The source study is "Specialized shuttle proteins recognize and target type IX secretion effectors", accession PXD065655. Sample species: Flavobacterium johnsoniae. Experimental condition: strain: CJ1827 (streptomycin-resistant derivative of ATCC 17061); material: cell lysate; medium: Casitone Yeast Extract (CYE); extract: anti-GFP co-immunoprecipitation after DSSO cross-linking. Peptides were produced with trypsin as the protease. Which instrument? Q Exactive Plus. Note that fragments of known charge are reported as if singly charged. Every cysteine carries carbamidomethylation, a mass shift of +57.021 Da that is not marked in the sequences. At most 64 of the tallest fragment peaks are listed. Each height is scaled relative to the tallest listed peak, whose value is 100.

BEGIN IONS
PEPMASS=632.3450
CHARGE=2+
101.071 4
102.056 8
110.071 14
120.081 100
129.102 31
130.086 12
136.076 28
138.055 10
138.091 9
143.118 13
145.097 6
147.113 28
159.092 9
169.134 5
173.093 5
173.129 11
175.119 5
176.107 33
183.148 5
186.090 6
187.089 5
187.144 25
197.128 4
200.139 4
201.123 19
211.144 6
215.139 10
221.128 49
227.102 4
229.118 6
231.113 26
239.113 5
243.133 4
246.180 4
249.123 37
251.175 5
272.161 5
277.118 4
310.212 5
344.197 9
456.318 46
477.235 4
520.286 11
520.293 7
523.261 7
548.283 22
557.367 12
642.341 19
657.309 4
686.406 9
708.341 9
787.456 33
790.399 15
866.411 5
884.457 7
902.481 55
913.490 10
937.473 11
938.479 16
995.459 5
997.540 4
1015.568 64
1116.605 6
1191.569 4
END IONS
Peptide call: FTLDTETPLVK, secure, 99%
Elemental formula: C58H94N12O19; Theoretical neutral mass: 1262.6758 Da; Precursor mass error: -0.3 ppm; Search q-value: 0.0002; Measured neutral mass: 1262.675 Da; Stretches of unproven order: P8-L9
Fragment assignments: 147.113 (y1), 246.180 (y2), 456.318 (y4), 557.367 (y5), 686.406 (y6), 787.456 (y7), 902.481 (y8), 1015.568 (y9), 1116.605 (y10), 249.123 (b2), 477.235 (b4), 129.102 (y1-H2O), 130.086 (y1-NH3), 231.113 (b2-H2O), 344.197 (b3-H2O), 221.128 (a2), 183.148 (internal PL-CO), 187.144 (internal TL-CO), 197.128 (internal TL-H2O), 201.123 (internal LD-CO), 211.144 (internal PL), 215.139 (internal TL), 229.118 (internal LD), 310.212 (internal PLV), 102.056 (E immonium), 120.081 (F immonium)